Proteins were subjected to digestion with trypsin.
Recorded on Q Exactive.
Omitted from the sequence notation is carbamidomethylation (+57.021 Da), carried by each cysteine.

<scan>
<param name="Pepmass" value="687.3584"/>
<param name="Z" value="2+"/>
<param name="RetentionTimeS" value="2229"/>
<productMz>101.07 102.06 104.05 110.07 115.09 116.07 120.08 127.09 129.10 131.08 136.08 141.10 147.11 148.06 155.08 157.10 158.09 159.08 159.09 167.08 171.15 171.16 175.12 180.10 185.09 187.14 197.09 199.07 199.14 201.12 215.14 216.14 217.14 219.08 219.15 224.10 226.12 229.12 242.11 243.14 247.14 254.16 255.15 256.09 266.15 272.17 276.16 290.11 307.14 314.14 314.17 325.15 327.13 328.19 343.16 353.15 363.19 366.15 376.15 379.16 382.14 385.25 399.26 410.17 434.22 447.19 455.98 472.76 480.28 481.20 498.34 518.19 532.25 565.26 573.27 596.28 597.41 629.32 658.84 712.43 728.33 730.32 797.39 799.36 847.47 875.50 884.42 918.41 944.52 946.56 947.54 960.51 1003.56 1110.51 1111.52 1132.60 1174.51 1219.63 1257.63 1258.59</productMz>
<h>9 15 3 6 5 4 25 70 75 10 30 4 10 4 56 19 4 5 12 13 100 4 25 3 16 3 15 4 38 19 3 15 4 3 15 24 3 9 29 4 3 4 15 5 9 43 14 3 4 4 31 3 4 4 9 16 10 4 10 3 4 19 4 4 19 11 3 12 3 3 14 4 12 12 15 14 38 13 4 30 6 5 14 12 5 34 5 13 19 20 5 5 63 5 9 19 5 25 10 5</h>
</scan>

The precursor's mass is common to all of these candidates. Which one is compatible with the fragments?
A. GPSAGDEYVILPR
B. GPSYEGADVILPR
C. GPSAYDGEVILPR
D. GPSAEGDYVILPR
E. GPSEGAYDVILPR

Which one? E, GPSEGAYDVILPR.

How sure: 0.99
Labelled peaks: 102.06 = E immonium, 127.09 = a2, 136.08 = Y immonium, 155.08 = b2, 158.09 = y1-NH3, 175.12 = y1, 224.10 = b3-H2O, 242.11 = b3, 254.16 = y2-H2O, 255.15 = y2-NH3, 272.17 = y2, 314.14 = internal PSE, 328.19 = internal DVI, 353.15 = b4-H2O, 385.25 = y3, 410.17 = b5-H2O, 481.20 = b6-H2O, 498.34 = y4, 597.41 = y5, 658.84 = y12++, 712.43 = y6, 875.50 = y7, 1003.56 = y9, 1132.60 = y10, 1219.63 = y11